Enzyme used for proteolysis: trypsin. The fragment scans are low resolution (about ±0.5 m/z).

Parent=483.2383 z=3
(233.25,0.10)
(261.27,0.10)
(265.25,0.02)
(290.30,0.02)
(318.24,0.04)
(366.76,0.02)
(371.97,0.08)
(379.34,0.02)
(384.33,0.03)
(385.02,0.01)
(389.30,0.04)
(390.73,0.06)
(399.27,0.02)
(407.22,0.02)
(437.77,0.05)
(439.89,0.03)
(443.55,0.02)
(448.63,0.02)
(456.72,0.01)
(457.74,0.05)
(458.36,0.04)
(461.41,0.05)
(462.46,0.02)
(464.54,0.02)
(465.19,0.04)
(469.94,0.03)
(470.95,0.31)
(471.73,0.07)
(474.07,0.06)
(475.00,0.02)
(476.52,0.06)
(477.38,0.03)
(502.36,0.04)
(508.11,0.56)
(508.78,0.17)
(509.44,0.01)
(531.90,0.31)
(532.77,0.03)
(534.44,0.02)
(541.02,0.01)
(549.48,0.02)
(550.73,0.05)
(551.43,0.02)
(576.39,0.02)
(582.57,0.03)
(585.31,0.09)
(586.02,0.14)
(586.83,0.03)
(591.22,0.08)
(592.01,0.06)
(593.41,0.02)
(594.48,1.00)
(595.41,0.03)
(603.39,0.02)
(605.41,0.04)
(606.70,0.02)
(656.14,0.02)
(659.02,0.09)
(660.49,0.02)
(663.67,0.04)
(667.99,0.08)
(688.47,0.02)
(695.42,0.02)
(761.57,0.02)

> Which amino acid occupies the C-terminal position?
R, arginine.

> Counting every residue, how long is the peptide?
Residues: 13.

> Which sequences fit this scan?
  LFSSVGDAHEMVR [98%]

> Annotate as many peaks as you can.
594.48 y11^2, 261.27 b2, 233.25 a2, 659.02 y12-H2O^2, 585.31 y11-H2O^2, 591.22 b6, 667.99 y12^2